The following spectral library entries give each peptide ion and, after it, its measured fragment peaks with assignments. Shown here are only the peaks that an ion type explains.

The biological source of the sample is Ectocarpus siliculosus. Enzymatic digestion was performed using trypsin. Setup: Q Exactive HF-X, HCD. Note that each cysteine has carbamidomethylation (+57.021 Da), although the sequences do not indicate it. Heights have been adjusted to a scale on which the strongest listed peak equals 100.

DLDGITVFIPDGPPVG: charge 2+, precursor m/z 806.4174
120.081	7 imm F
127.086	2 internal GP-CO
155.081	4 internal GP
169.133	3 internal PV-CO
197.128	4 internal PV
201.123	15 a_2
213.087	2 internal PD
229.118	11 b_2
233.165	2 internal FI-CO
247.143	2 internal VF
252.134	4 internal GPP
254.149	3 y_3-H2O
261.160	2 internal FI
270.108	7 internal PDG
272.160	13 y_3
286.139	6 internal LDG
294.180	3 internal PPV
344.145	6 b_3
348.191	6 internal TVF
351.203	6 y_4-H2O
367.161	8 internal PDGP
369.214	41 y_4
371.228	4 internal GITV
387.188	2 internal DGIT
399.225	2 internal LDGI
401.166	22 b_4
426.233	14 y_5
461.276	3 internal ITVF
464.212	4 internal PDGPP
486.254	12 a_5
514.249	9 b_5
541.262	2 y_6
563.281	19 internal PDGPPV
587.307	2 a_6
597.286	9 b_6-H2O
615.299	7 b_6
620.301	9 y_7-H2O
638.313	100 y_7
696.355	11 b_7-H2O
714.365	4 b_7
733.389	1 y_8-H2O
751.396	20 y_8
833.439	2 a_8
843.423	6 b_8-H2O
861.433	6 b_8
898.463	3 y_9
956.510	4 b_9-H2O
974.519	4 b_9
1243.624	2 b_12
Est. probability: 0.99